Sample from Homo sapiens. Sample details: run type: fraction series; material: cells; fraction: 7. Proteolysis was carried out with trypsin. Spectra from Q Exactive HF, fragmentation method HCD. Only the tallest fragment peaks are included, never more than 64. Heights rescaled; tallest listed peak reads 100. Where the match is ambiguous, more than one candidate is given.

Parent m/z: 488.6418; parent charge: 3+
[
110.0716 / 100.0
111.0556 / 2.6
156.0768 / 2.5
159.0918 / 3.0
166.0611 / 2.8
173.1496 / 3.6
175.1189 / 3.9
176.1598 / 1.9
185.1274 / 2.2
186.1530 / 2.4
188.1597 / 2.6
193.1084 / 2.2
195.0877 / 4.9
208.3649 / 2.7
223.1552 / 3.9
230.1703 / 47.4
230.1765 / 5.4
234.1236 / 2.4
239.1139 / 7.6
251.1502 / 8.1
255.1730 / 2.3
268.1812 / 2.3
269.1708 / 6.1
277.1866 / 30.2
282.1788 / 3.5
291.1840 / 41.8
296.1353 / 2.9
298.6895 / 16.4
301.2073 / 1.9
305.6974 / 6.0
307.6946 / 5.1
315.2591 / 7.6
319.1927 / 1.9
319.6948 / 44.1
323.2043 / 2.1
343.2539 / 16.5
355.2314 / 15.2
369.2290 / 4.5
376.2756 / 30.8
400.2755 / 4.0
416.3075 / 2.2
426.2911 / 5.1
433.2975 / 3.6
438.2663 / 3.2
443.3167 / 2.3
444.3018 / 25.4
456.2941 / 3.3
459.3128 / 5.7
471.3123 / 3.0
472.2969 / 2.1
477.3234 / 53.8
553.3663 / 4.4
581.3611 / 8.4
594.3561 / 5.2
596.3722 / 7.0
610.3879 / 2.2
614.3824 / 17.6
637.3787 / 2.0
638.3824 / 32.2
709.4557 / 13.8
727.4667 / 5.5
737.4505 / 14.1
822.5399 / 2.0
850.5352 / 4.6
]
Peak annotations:
- imm. H, 110.0716
- y2, 477.3234
- cleaved tag, 230.1703
- b4++, 319.6948
- b3++, 291.1840
- b4, 638.3824
- y1, 376.2756
- b2, 444.3018
- y3, 614.3824
- b1, 343.2539
- y3-H2O++, 298.6895
- y4-H2O++, 355.2314
- b5, 737.4505
- y4-H2O, 709.4557
- b3, 581.3611
- int(LH), 251.1502
- int(TH), 239.1139
- a1, 315.2591
- y3-H2O, 596.3722
- y2-H2O, 459.3128
- y4, 727.4667
- b2-H2O, 426.2911
- y3++, 307.6946
- int(HG), 195.0877
- b6, 850.5352
- b5++, 369.2290
- a3, 553.3663
- int(LH-CO), 223.1552
- b3-H2O++, 282.1788
- int(THG), 296.1353
- a4, 610.3879
- a2, 416.3075
- a6, 822.5399
Sequence: [TMT6plex]-LTHGVLHTK[TMT6plex]
Probability correct: 99%
Molecular formula: C61[13C]8H116N16[15N]2O16; Theoretical neutral mass: 1462.9026 Da; Precursor mass error: +0.7 ppm; Share of listed intensity explained: 82%; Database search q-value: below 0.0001; Protein's organism: Homo sapiens; Order not fixed by the main ion series: none